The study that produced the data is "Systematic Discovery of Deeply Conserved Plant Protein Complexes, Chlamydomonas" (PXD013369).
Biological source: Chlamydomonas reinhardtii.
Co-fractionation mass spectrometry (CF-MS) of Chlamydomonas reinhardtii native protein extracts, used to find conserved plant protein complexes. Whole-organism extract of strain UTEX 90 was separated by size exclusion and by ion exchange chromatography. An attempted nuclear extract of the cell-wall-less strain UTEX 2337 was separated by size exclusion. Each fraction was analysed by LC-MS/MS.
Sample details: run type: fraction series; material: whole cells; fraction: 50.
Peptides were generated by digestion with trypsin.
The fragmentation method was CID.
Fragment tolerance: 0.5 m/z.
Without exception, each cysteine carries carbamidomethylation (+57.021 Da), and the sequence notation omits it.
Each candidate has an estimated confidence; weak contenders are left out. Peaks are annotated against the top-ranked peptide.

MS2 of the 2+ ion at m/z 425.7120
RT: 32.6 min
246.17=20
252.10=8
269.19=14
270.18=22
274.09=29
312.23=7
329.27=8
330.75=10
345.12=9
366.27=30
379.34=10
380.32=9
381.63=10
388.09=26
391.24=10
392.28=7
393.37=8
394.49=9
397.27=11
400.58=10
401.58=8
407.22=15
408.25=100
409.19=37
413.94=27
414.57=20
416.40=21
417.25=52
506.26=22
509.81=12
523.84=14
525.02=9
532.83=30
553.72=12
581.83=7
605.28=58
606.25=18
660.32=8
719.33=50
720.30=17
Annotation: 246.17 -> b2, 345.12 -> b3, 391.24 -> y3, 506.26 -> y4, 605.28 -> y5, 606.25 -> y5+i, 719.33 -> y6, 720.30 -> y6+i
First choice: MNVDMLK
Reliability: 0.95
Alternative assignments: n/a
Source protein: poly(A)-specific ribonuclease (CHLRE_03g157300v5, A0A2K3DW42); Location: 48-54; Protein's organism: Chlamydomonas reinhardtii; Neutral mass: 849.409 Da; Order taken from the database: M5-K7